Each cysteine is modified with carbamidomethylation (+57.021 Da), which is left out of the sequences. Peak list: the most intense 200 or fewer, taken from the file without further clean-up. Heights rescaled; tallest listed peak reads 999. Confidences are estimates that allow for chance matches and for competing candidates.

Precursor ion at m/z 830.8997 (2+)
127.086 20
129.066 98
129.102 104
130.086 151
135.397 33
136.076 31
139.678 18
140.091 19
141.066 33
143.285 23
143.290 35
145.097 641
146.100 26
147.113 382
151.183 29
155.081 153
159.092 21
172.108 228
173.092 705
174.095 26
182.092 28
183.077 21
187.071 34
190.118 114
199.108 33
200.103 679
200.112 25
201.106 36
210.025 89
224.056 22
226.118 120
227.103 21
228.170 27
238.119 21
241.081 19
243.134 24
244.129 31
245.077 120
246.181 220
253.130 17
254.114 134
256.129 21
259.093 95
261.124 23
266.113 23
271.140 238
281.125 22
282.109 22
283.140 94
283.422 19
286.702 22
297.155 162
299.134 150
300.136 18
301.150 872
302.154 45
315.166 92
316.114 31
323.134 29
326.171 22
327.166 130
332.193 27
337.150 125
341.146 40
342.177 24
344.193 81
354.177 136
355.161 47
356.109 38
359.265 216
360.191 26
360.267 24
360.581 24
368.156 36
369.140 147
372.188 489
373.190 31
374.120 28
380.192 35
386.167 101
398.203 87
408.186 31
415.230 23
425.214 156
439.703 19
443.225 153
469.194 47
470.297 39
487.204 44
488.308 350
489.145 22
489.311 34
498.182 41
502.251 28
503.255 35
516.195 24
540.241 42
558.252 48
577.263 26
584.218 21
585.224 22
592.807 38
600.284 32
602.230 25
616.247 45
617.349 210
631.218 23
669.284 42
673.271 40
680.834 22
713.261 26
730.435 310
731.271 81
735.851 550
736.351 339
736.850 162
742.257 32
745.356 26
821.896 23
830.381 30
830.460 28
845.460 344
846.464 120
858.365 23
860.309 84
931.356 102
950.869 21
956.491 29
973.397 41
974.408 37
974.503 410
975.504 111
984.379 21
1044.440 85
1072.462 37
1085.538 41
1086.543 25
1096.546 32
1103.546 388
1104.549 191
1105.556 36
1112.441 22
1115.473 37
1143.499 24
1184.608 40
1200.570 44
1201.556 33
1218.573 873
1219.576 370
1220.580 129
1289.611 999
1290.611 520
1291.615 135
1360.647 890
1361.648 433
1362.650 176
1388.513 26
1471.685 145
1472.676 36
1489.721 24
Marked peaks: y1-18 129.102, y1-17 130.086, a2 145.097, a2 M+1 146.100, y1 147.113, b2-18 155.081, internal-AQ-28 172.108, b2 173.092, b2 M+1 174.095, internal-AD 187.071, internal-AQ 200.103, internal-AQ M+1 201.106, y2-18 228.170, internal-EE-18 241.081, internal-LE 243.134, internal-DE 245.077, y2 246.181, internal-EE 259.093, internal-AQA 271.140, b3-18 283.140, b3 301.150, b3 M+1 302.154, internal-ADE 316.114, internal-AQAA 342.177, a4 344.193, b4-18 354.177, b4-17 355.161, internal-DEE-18 356.109, y3 359.265, y3 M+1 360.267, b4 372.188, b4 M+1 373.190, internal-DEE 374.120, internal-QAAD 386.167, a5 415.230, b5-18 425.214, b5 443.225, y4-18 470.297, internal-EEDL 487.204, y4 488.308, internal-DEED 489.145, y4 M+1 489.311, b6-18 540.241, b6 558.252, y5 617.349, b7-18 669.284, y12^2 680.834, y6 730.435, y13-18^2 735.851, y13-18^2 M+1 736.351, y13-18^2 M+2 736.850, prec-18^2 821.896, y7 845.460, y7 M+1 846.464, b9 931.356, y8-18 956.491, y8 974.503, y8 M+1 975.504, b10 1044.440, y9-18 1085.538, y9-18 M+1 1086.543, y9 1103.546, y9 M+1 1104.549, y9 M+2 1105.556, y10-18 1200.570, y10-17 1201.556, y10 1218.573, y10 M+1 1219.576, y10 M+2 1220.580, y11 1289.611, y11 M+1 1290.611, y11 M+2 1291.615, y12 1360.647, y12 M+1 1361.648, y12 M+2 1362.650, y13-17 1471.685, y13-17 M+1 1472.676
Putative IDs: {"TAQAADEEDLEELVK": 0.99}
Molecular formula: C69H113N17O30 | Monoisotopic mass: 1659.7839 Da | Precursor mass error: +0.6 ppm | Bonds covered: 13 of 14 | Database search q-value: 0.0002 | Protein's organism: Porites lobata | Order not shown by the fragments: T1-A2

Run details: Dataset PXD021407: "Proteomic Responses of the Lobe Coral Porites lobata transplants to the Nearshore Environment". Origin (species): Porites lobata. Experimental condition: material: coral fragment; extract: host S9 post-mitochondrial protein fraction, tryptic digest. Proteolysis: trypsin. Instrument and fragmentation method: Q Exactive, HCD.